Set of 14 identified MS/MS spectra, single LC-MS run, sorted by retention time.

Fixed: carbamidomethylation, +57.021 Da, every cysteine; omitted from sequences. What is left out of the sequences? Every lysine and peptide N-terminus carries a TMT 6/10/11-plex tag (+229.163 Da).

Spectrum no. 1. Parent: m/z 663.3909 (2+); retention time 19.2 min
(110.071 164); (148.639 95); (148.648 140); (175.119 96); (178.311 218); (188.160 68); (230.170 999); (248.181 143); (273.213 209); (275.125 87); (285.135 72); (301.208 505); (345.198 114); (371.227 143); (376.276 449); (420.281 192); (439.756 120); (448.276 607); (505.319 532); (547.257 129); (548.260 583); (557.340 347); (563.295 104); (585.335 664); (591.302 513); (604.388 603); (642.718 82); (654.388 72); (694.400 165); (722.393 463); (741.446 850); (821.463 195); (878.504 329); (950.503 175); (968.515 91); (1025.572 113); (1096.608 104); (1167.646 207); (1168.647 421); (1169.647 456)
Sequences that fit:
#1 AFHHVEK 99%
Formula: C56[13C]8H98N14[15N]2O14
Theoretical neutral mass: 1324.7658 Da
Peaks accounted for:
(110.071 164) <imm(H)>; (148.639 95) <?>; (148.648 140) <?>; (175.119 96) <?>; (178.311 218) <?>; (188.160 68) <?>; (230.170 999) <tag ion>; (248.181 143) <?>; (273.213 209) <a1>; (275.125 87) <internal HH>; (285.135 72) <internal FH>; (301.208 505) <b1>; (345.198 114) <?>; (371.227 143) <y4++>; (376.276 449) <y1>; (420.281 192) <a2>; (439.756 120) <y5++>; (448.276 607) <b2>; (505.319 532) <y2>; (547.257 129) <?>; (548.260 583) <?>; (557.340 347) <a3>; (563.295 104) <?>; (585.335 664) <b3>; (591.302 513) <?>; (604.388 603) <y3>; (642.718 82) <?>; (654.388 72) <precursor-H2O++>; (694.400 165) <a4>; (722.393 463) <b4>; (741.446 850) <y4>; (821.463 195) <b5>; (878.504 329) <y5>; (950.503 175) <b6>; (968.515 91) <?>; (1025.572 113) <y6>; (1096.608 104) <?>; (1167.646 207) <?>; (1168.647 421) <?>; (1169.647 456) <?>

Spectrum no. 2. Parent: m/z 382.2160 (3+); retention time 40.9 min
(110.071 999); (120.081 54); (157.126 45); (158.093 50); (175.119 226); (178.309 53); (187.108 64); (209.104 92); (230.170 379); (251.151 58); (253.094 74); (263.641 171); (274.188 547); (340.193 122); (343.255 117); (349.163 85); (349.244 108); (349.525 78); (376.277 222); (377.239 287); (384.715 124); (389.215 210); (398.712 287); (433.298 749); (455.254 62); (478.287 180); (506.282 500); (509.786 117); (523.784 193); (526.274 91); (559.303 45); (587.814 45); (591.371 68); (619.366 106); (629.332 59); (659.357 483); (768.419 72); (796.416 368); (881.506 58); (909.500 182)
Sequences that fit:
#1 FELHDVR 99%
Formula: C49[13C]4H82N13[15N]O14
Theoretical neutral mass: 1143.6239 Da
Peaks accounted for:
(110.071 999) <imm(H)>; (120.081 54) <imm(F)>; (157.126 45) <?>; (158.093 50) <y1-NH3>; (175.119 226) <y1>; (178.309 53) <?>; (187.108 64) <?>; (209.104 92) <?>; (230.170 379) <tag ion>; (251.151 58) <internal LH>; (253.094 74) <internal HD>; (263.641 171) <y4++>; (274.188 547) <y2>; (340.193 122) <?>; (343.255 117) <?>; (349.163 85) <?>; (349.244 108) <a1>; (349.525 78) <?>; (376.277 222) <?>; (377.239 287) <b1>; (384.715 124) <?>; (389.215 210) <y3>; (398.712 287) <?>; (433.298 749) <?>; (455.254 62) <?>; (478.287 180) <a2>; (506.282 500) <b2>; (509.786 117) <?>; (523.784 193) <?>; (526.274 91) <y4>; (559.303 45) <?>; (587.814 45) <?>; (591.371 68) <a3>; (619.366 106) <b3>; (629.332 59) <?>; (659.357 483) <?>; (768.419 72) <?>; (796.416 368) <?>; (881.506 58) <?>; (909.500 182) <?>

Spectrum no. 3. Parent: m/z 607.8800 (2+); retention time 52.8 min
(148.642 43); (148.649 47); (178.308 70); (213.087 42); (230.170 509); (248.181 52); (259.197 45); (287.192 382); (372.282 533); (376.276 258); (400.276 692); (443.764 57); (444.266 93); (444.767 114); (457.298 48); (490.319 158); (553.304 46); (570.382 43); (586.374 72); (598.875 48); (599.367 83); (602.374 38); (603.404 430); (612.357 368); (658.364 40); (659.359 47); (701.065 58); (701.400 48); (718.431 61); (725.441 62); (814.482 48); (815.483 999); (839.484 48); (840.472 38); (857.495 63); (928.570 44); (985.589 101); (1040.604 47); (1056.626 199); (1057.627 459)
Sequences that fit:
#1 GIPDINK 99%
Formula: C49[13C]8H97N11[15N]2O15
Theoretical neutral mass: 1213.7436 Da
Peaks accounted for:
(148.642 43) <?>; (148.649 47) <?>; (178.308 70) <?>; (213.087 42) <internal PD>; (230.170 509) <tag ion>; (248.181 52) <?>; (259.197 45) <a1>; (287.192 382) <b1>; (372.282 533) <a2>; (376.276 258) <y1>; (400.276 692) <b2>; (443.764 57) <?>; (444.266 93) <?>; (444.767 114) <?>; (457.298 48) <?>; (490.319 158) <y2>; (553.304 46) <?>; (570.382 43) <?>; (586.374 72) <y3-NH3>; (598.875 48) <precursor-H2O++>; (599.367 83) <precursor-NH3++>; (602.374 38) <?>; (603.404 430) <y3>; (612.357 368) <b4>; (658.364 40) <?>; (659.359 47) <?>; (701.065 58) <?>; (701.400 48) <y4-NH3>; (718.431 61) <y4>; (725.441 62) <b5>; (814.482 48) <?>; (815.483 999) <y5>; (839.484 48) <b6>; (840.472 38) <?>; (857.495 63) <?>; (928.570 44) <y6>; (985.589 101) <?>; (1040.604 47) <?>; (1056.626 199) <?>; (1057.627 459) <?>

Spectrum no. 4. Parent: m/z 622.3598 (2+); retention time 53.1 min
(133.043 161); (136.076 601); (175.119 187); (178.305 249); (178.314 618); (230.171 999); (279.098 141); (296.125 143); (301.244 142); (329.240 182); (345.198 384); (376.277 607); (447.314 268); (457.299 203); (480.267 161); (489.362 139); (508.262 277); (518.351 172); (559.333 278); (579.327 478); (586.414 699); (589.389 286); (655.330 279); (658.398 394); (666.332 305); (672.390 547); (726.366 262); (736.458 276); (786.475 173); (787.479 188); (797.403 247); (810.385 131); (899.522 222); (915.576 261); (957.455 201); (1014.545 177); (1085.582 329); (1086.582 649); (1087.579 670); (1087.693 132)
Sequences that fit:
#1 DYFAAAK 99%
Formula: C53[13C]8H92N10[15N]2O15
Theoretical neutral mass: 1242.7014 Da
Source protein: Phytyl ester synthase 1, chloroplastic (PES1, Q9ZVN2)
Protein's organism: Arabidopsis thaliana
Peaks accounted for:
(133.043 161) <?>; (136.076 601) <imm(Y)>; (175.119 187) <?>; (178.305 249) <?>; (178.314 618) <?>; (230.171 999) <tag ion>; (279.098 141) <?>; (296.125 143) <?>; (301.244 142) <?>; (329.240 182) <?>; (345.198 384) <b1>; (376.277 607) <y1>; (447.314 268) <y2>; (457.299 203) <?>; (480.267 161) <a2>; (489.362 139) <?>; (508.262 277) <b2>; (518.351 172) <y3>; (559.333 278) <?>; (579.327 478) <?>; (586.414 699) <?>; (589.389 286) <y4>; (655.330 279) <b3>; (658.398 394) <?>; (666.332 305) <?>; (672.390 547) <?>; (726.366 262) <b4>; (736.458 276) <y5>; (786.475 173) <?>; (787.479 188) <?>; (797.403 247) <b5>; (810.385 131) <?>; (899.522 222) <y6>; (915.576 261) <?>; (957.455 201) <?>; (1014.545 177) <?>; (1085.582 329) <?>; (1086.582 649) <?>; (1087.579 670) <?>; (1087.693 132) <?>

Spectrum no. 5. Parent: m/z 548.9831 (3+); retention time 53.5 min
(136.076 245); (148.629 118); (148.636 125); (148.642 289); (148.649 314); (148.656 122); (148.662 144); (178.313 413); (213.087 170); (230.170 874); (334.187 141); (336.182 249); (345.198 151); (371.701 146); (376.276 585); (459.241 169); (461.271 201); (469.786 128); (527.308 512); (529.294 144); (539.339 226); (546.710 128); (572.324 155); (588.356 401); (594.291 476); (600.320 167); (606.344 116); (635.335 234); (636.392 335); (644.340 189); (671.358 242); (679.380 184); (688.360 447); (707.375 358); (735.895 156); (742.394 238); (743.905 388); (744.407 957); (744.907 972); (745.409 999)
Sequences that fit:
#1 GFCIPPRPDK 99%
Formula: C69[13C]8H123N17[15N]2O18S
Theoretical neutral mass: 1643.9223 Da
Peaks accounted for:
(136.076 245) <?>; (148.629 118) <?>; (148.636 125) <?>; (148.642 289) <?>; (148.649 314) <?>; (148.656 122) <?>; (148.662 144) <?>; (178.313 413) <?>; (213.087 170) <?>; (230.170 874) <tag ion>; (334.187 141) <?>; (336.182 249) <?>; (345.198 151) <?>; (371.701 146) <?>; (376.276 585) <y1>; (459.241 169) <?>; (461.271 201) <y6-NH3++>; (469.786 128) <y6++>; (527.308 512) <?>; (529.294 144) <b7++>; (539.339 226) <?>; (546.710 128) <?>; (572.324 155) <?>; (588.356 401) <y3>; (594.291 476) <b3>; (600.320 167) <?>; (606.344 116) <y8++>; (635.335 234) <b9++>; (636.392 335) <?>; (644.340 189) <?>; (671.358 242) <y9-NH3++>; (679.380 184) <a4>; (688.360 447) <?>; (707.375 358) <b4>; (735.895 156) <?>; (742.394 238) <?>; (743.905 388) <?>; (744.407 957) <?>; (744.907 972) <?>; (745.409 999) <?>

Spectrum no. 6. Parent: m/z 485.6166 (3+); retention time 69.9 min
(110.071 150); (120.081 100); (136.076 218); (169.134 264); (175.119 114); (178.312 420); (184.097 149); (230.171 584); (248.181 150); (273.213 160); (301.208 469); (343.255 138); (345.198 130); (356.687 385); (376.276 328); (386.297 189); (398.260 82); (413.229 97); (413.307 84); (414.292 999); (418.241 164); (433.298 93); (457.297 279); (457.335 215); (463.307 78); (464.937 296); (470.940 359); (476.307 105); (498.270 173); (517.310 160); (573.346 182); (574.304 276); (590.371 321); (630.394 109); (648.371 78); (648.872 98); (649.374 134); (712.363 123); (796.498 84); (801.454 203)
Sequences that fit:
#1 MHVDLLVVGSR 99%
Formula: C61[13C]4H112N17[15N]O17S
Theoretical neutral mass: 1453.8278 Da
Peaks accounted for:
(110.071 150) <imm(H)>; (120.081 100) <?>; (136.076 218) <?>; (169.134 264) <?>; (175.119 114) <y1>; (178.312 420) <?>; (184.097 149) <?>; (230.171 584) <tag ion>; (248.181 150) <?>; (273.213 160) <?>; (301.208 469) <?>; (343.255 138) <?>; (345.198 130) <?>; (356.687 385) <b4++>; (376.276 328) <?>; (386.297 189) <?>; (398.260 82) <?>; (413.229 97) <b5++>; (413.307 84) <?>; (414.292 999) <?>; (418.241 164) <y4>; (433.298 93) <?>; (457.297 279) <?>; (457.335 215) <?>; (463.307 78) <?>; (464.937 296) <?>; (470.940 359) <?>; (476.307 105) <?>; (498.270 173) <b2>; (517.310 160) <y5>; (573.346 182) <?>; (574.304 276) <?>; (590.371 321) <?>; (630.394 109) <y6>; (648.371 78) <?>; (648.872 98) <?>; (649.374 134) <?>; (712.363 123) <b4>; (796.498 84) <?>; (801.454 203) <?>

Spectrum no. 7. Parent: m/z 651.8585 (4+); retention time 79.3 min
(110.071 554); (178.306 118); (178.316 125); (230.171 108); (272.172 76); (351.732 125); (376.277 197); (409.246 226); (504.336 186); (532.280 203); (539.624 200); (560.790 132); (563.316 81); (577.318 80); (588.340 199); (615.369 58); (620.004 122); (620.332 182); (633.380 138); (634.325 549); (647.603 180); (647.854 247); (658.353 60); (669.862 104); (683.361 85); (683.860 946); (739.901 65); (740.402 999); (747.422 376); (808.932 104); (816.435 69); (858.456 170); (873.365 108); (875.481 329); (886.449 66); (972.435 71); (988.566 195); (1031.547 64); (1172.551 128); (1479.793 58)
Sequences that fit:
#1 KDDMDGFVLHLQNEQK 99%
Formula: C106[13C]12H189N26[15N]3O34S
Theoretical neutral mass: 2603.3986 Da
Peaks accounted for:
(110.071 554) <imm(H)>; (178.306 118) <?>; (178.316 125) <?>; (230.171 108) <tag ion>; (272.172 76) <?>; (351.732 125) <b2++>; (376.277 197) <y1>; (409.246 226) <b3++>; (504.336 186) <y2>; (532.280 203) <b5++>; (539.624 200) <b10+++>; (560.790 132) <b6++>; (563.316 81) <y7++>; (577.318 80) <b11+++>; (588.340 199) <?>; (615.369 58) <y3-H2O>; (620.004 122) <b12+++>; (620.332 182) <?>; (633.380 138) <y3>; (634.325 549) <b7++>; (647.603 180) <precursor-NH3++++>; (647.854 247) <precursor-NH3++++ 13C>; (658.353 60) <?>; (669.862 104) <?>; (683.361 85) <?>; (683.860 946) <b8++>; (739.901 65) <?>; (740.402 999) <b9++>; (747.422 376) <y4>; (808.932 104) <b10++>; (816.435 69) <?>; (858.456 170) <y5-NH3>; (873.365 108) <?>; (875.481 329) <y5>; (886.449 66) <?>; (972.435 71) <?>; (988.566 195) <y6>; (1031.547 64) <?>; (1172.551 128) <?>; (1479.793 58) <b9>
Another precursor seems to contribute: LMNPVSLVENHSACR (3+), giving 588.340 is b3, 873.365 is y7, 972.435 is y8, 1172.551 is y10

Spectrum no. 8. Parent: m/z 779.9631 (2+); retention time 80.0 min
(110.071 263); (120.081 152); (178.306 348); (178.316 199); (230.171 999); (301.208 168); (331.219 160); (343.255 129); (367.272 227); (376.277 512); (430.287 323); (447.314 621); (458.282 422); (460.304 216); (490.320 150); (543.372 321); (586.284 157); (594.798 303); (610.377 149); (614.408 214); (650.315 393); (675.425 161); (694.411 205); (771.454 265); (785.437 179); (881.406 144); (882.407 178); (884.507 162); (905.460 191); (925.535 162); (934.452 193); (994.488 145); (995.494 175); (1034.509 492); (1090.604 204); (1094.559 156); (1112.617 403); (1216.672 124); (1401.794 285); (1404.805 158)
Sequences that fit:
#1 LDVNNVLDAK 99%
Formula: C63[13C]8H121N15[15N]2O21
Theoretical neutral mass: 1557.9132 Da
Peaks accounted for:
(110.071 263) <?>; (120.081 152) <?>; (178.306 348) <?>; (178.316 199) <?>; (230.171 999) <tag ion>; (301.208 168) <?>; (331.219 160) <?>; (343.255 129) <b1>; (367.272 227) <?>; (376.277 512) <y1>; (430.287 323) <a2>; (447.314 621) <y2>; (458.282 422) <b2>; (460.304 216) <?>; (490.320 150) <?>; (543.372 321) <?>; (586.284 157) <?>; (594.798 303) <?>; (610.377 149) <?>; (614.408 214) <?>; (650.315 393) <?>; (675.425 161) <y4>; (694.411 205) <?>; (771.454 265) <precursor-NH3++>; (785.437 179) <b5>; (881.406 144) <?>; (882.407 178) <?>; (884.507 162) <b6>; (905.460 191) <?>; (925.535 162) <?>; (934.452 193) <?>; (994.488 145) <?>; (995.494 175) <?>; (1034.509 492) <?>; (1090.604 204) <?>; (1094.559 156) <?>; (1112.617 403) <b8>; (1216.672 124) <y9>; (1401.794 285) <?>; (1404.805 158) <?>
Another precursor seems to contribute: TGPGYAEEHQLFPASFK (3+), giving 610.377 is y3, 905.460 is b7, 925.535 is y6, 1034.509 is b8

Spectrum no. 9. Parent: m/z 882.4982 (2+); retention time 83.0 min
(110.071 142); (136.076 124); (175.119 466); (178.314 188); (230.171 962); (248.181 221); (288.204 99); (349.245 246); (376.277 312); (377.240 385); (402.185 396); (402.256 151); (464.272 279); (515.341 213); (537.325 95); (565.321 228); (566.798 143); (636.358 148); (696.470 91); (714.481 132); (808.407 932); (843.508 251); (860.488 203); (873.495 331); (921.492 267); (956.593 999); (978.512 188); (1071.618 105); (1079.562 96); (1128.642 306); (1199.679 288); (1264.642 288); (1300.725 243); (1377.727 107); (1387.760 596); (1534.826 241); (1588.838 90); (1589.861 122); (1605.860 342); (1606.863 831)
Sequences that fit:
#1 FSTAGDIGTANIVLR 99%
Formula: C75[13C]4H131N20[15N]O24
Theoretical neutral mass: 1762.9780 Da
Peaks accounted for:
(110.071 142) <?>; (136.076 124) <?>; (175.119 466) <y1>; (178.314 188) <?>; (230.171 962) <tag ion>; (248.181 221) <?>; (288.204 99) <y2>; (349.245 246) <a1>; (376.277 312) <?>; (377.240 385) <b1>; (402.185 396) <?>; (402.256 151) <?>; (464.272 279) <b2>; (515.341 213) <?>; (537.325 95) <a3>; (565.321 228) <b3>; (566.798 143) <?>; (636.358 148) <b4>; (696.470 91) <?>; (714.481 132) <?>; (808.407 932) <b6>; (843.508 251) <y8>; (860.488 203) <?>; (873.495 331) <precursor-H2O++>; (921.492 267) <b7>; (956.593 999) <y9>; (978.512 188) <b8>; (1071.618 105) <y10>; (1079.562 96) <b9>; (1128.642 306) <y11>; (1199.679 288) <y12>; (1264.642 288) <b11>; (1300.725 243) <y13>; (1377.727 107) <b12>; (1387.760 596) <y14>; (1534.826 241) <?>; (1588.838 90) <?>; (1589.861 122) <?>; (1605.860 342) <?>; (1606.863 831) <?>

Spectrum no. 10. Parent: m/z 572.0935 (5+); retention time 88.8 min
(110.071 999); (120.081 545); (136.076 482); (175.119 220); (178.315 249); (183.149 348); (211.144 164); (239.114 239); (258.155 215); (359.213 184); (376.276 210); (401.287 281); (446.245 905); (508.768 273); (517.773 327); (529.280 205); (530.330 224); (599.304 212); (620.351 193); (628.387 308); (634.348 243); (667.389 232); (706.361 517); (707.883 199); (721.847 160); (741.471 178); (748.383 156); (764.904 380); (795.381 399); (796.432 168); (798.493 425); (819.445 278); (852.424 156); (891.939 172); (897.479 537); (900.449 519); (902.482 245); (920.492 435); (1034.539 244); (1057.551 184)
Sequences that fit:
#1 ESPYLTHPIFNMYHTEHELLR 99%
Formula: C128[13C]4H195N32[15N]O36S
Theoretical neutral mass: 2855.4268 Da
Peaks accounted for:
(110.071 999) <imm(H)>; (120.081 545) <imm(F)>; (136.076 482) <imm(Y)>; (175.119 220) <y1>; (178.315 249) <?>; (183.149 348) <internal PI-CO>; (211.144 164) <internal PI>; (239.114 239) <internal TH>; (258.155 215) <?>; (359.213 184) <b1>; (376.276 210) <?>; (401.287 281) <y3>; (446.245 905) <b2>; (508.768 273) <y8-H2O++>; (517.773 327) <y8++>; (529.280 205) <b7++>; (530.330 224) <y4>; (599.304 212) <y9++>; (620.351 193) <?>; (628.387 308) <?>; (634.348 243) <b9++>; (667.389 232) <y5>; (706.361 517) <b4>; (707.883 199) <b10++>; (721.847 160) <y11++>; (741.471 178) <?>; (748.383 156) <?>; (764.904 380) <b11++>; (795.381 399) <y12++>; (796.432 168) <y6>; (798.493 425) <?>; (819.445 278) <b5>; (852.424 156) <?>; (891.939 172) <y14-NH3++>; (897.479 537) <y7>; (900.449 519) <y14++>; (902.482 245) <b6-H2O>; (920.492 435) <b6>; (1034.539 244) <y8>; (1057.551 184) <b7>

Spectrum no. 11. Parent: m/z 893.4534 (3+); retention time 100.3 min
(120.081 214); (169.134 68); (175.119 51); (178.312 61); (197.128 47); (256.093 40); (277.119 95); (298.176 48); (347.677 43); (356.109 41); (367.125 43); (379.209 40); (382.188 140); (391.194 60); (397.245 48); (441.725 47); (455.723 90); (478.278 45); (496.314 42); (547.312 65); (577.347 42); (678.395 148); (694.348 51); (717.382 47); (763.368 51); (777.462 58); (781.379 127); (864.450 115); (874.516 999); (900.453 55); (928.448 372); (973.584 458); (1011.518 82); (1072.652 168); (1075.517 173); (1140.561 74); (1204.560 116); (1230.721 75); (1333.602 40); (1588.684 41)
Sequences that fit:
#1 LGM(ox)M(ox)SFFEEDGTVVPVTVVGFR 99%
Formula: C118[13C]4H189N26[15N]O36S2
Theoretical neutral mass: 2677.3335 Da
Peaks accounted for:
(120.081 214) <imm(F)>; (169.134 68) <internal VP-CO>; (175.119 51) <y1>; (178.312 61) <?>; (197.128 47) <internal VP>; (256.093 40) <?>; (277.119 95) <internal FE>; (298.176 48) <internal PVT>; (347.677 43) <?>; (356.109 41) <?>; (367.125 43) <?>; (379.209 40) <y3>; (382.188 140) <?>; (391.194 60) <?>; (397.245 48) <internal TVVP>; (441.725 47) <?>; (455.723 90) <?>; (478.278 45) <y4>; (496.314 42) <internal PVTVV>; (547.312 65) <b3>; (577.347 42) <y5>; (678.395 148) <y6>; (694.348 51) <b4>; (717.382 47) <b5-CH4SO>; (763.368 51) <b5-H2O>; (777.462 58) <y7>; (781.379 127) <b5>; (864.450 115) <b6-CH4SO>; (874.516 999) <y8>; (900.453 55) <a6>; (928.448 372) <b6>; (973.584 458) <y9>; (1011.518 82) <b7-CH4SO>; (1072.652 168) <y10>; (1075.517 173) <b7>; (1140.561 74) <b8-CH4SO>; (1204.560 116) <b8>; (1230.721 75) <y12>; (1333.602 40) <b9>; (1588.684 41) <b12-H2O>

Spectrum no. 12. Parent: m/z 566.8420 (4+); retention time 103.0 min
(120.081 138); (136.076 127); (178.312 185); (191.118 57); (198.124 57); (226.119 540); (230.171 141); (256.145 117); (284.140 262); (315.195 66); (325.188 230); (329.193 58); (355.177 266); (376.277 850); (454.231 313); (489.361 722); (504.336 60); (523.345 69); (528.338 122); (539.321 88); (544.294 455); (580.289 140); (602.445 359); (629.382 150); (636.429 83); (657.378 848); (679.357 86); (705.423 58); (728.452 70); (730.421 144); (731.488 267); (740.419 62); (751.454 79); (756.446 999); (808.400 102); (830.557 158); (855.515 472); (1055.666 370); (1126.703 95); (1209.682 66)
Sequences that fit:
#1 EQGIVVPWAPQVELLK 99%
Formula: C101[13C]8H176N22[15N]2O27
Theoretical neutral mass: 2263.3346 Da
Peaks accounted for:
(120.081 138) <?>; (136.076 127) <?>; (178.312 185) <?>; (191.118 57) <?>; (198.124 57) <internal PQ-CO>; (226.119 540) <internal PQ>; (230.171 141) <tag ion>; (256.145 117) <internal PW-CO>; (284.140 262) <internal PW>; (315.195 66) <?>; (325.188 230) <internal PQV>; (329.193 58) <?>; (355.177 266) <internal PWA>; (376.277 850) <y1>; (454.231 313) <internal PQVE>; (489.361 722) <y2>; (504.336 60) <?>; (523.345 69) <?>; (528.338 122) <y7++>; (539.321 88) <?>; (544.294 455) <b3>; (580.289 140) <internal PWAPQ>; (602.445 359) <y3>; (629.382 150) <a4>; (636.429 83) <?>; (657.378 848) <b4>; (679.357 86) <internal PWAPQV>; (705.423 58) <y10++>; (728.452 70) <a5>; (730.421 144) <?>; (731.488 267) <y4>; (740.419 62) <?>; (751.454 79) <?>; (756.446 999) <b5>; (808.400 102) <?>; (830.557 158) <y5>; (855.515 472) <b6>; (1055.666 370) <y7>; (1126.703 95) <y8>; (1209.682 66) <b9>

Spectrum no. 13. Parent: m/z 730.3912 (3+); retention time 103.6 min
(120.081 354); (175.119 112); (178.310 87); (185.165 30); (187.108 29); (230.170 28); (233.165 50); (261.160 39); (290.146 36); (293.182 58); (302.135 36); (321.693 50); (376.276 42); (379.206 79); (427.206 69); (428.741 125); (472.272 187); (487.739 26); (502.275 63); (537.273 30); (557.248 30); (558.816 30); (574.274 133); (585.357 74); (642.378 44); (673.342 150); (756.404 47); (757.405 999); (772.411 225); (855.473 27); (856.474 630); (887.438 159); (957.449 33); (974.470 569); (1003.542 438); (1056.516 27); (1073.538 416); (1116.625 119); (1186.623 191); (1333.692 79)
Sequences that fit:
#1 GANIGDVFLVSDVVFHDR 99%
Formula: C96[13C]4H154N25[15N]O29
Theoretical neutral mass: 2188.1480 Da
Peaks accounted for:
(120.081 354) <imm(F)>; (175.119 112) <y1>; (178.310 87) <?>; (185.165 30) <?>; (187.108 29) <internal VS>; (230.170 28) <tag ion>; (233.165 50) <internal FL-CO>; (261.160 39) <internal FL>; (290.146 36) <y2>; (293.182 58) <?>; (302.135 36) <internal VSD>; (321.693 50) <?>; (376.276 42) <?>; (379.206 79) <?>; (427.206 69) <y3>; (428.741 125) <?>; (472.272 187) <b3>; (487.739 26) <y8++>; (502.275 63) <?>; (537.273 30) <y9++>; (557.248 30) <y4-NH3>; (558.816 30) <?>; (574.274 133) <y4>; (585.357 74) <b4>; (642.378 44) <b5>; (673.342 150) <y5>; (756.404 47) <?>; (757.405 999) <b6>; (772.411 225) <y6>; (855.473 27) <?>; (856.474 630) <b7>; (887.438 159) <y7>; (957.449 33) <y8-NH3>; (974.470 569) <y8>; (1003.542 438) <b8>; (1056.516 27) <y9-NH3>; (1073.538 416) <y9>; (1116.625 119) <b9>; (1186.623 191) <y10>; (1333.692 79) <y11>

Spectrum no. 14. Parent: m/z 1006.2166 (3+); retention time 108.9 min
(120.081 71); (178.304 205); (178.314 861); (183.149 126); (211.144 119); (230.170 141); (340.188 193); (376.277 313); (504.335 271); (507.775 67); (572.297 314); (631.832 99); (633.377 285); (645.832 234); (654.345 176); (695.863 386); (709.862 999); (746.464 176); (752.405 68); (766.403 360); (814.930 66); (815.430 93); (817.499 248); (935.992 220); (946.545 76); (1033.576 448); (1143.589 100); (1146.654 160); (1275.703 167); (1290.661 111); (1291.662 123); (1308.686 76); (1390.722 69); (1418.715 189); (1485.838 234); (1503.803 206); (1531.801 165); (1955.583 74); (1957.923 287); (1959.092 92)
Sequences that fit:
#1 QREELEEFQLPIEISEALEQK 98%
Formula: C128[13C]8H220N30[15N]2O44
Theoretical neutral mass: 3015.6170 Da
Source protein: Glutamine-dependent NAD(+) synthetase (At1g55090, Q9C723)
Protein's organism: Arabidopsis thaliana
Peaks accounted for:
(120.081 71) <imm(F)>; (178.304 205) <?>; (178.314 861) <?>; (183.149 126) <internal LP-CO>; (211.144 119) <internal LP>; (230.170 141) <tag ion>; (340.188 193) <internal PIE>; (376.277 313) <y1>; (504.335 271) <y2>; (507.775 67) <b6++>; (572.297 314) <b7++>; (631.832 99) <?>; (633.377 285) <y3>; (645.832 234) <b8++>; (654.345 176) <?>; (695.863 386) <?>; (709.862 999) <b9++>; (746.464 176) <y4>; (752.405 68) <?>; (766.403 360) <b10++>; (814.930 66) <b11++>; (815.430 93) <b11++ 13C>; (817.499 248) <y5>; (935.992 220) <b13++>; (946.545 76) <y6>; (1033.576 448) <y7>; (1143.589 100) <b7>; (1146.654 160) <y8>; (1275.703 167) <y9>; (1290.661 111) <b8>; (1291.662 123) <b8 13C>; (1308.686 76) <?>; (1390.722 69) <a9>; (1418.715 189) <b9>; (1485.838 234) <y11>; (1503.803 206) <a10>; (1531.801 165) <b10>; (1955.583 74) <?>; (1957.923 287) <?>; (1959.092 92) <?>

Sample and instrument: The biological material was derived from Arabidopsis thaliana. The study asks how the phytochromobilin synthase gene HY2 takes part in the salt stress response of Arabidopsis. Seedlings of wild type (Col-4) and the hy2 mutant were treated with 200 mM NaCl or water (mock) for 5 h. Proteins were compared by TMT6-labelled quantitative proteomics with peptide pre-fractionation. Proteins were subjected to digestion with trypsin. Setup: Orbitrap Fusion Lumos, HCD.